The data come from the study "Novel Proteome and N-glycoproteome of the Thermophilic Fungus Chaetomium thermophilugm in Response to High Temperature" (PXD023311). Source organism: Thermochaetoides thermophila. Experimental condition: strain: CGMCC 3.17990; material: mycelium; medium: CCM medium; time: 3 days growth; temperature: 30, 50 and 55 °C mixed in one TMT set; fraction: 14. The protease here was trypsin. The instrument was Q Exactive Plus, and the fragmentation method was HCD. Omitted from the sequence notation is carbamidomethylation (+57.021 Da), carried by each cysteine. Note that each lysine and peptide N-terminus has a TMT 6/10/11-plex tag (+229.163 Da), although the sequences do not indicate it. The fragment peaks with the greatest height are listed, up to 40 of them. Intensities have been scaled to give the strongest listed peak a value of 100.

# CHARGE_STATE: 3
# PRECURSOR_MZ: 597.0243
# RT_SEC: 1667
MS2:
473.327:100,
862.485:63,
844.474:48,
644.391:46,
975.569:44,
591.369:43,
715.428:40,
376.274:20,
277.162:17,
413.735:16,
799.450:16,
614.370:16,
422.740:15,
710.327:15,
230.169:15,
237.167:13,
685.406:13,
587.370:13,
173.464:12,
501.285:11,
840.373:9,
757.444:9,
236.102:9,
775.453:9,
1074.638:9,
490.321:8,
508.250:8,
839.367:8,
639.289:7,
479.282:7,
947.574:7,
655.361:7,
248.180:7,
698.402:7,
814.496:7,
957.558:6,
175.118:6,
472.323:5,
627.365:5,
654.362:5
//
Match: FLTPSSLVAGNPK (secure)
Modified residues: only the fixed ones
Cleavages seen: 10 of 12
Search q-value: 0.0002
Organism: Chaetomium thermophilum
Fragment assignments: 473.33 -> y2 | 862.49 -> b6 | 844.47 -> b6-18 | 644.39 -> y4 | 975.57 -> b7 | 591.37 -> b3 | 715.43 -> y5 | 376.27 -> y1 | 230.17 -> tag ion | 237.17 -> y2(2+) | 587.37 -> y3 | 757.44 -> b5-18 | 775.45 -> b5 | 1074.64 -> b8 | 490.32 -> b2 | 947.57 -> a7 | 698.40 -> y5-17 | 814.50 -> y6 | 957.56 -> b7-18 | 627.37 -> y4-17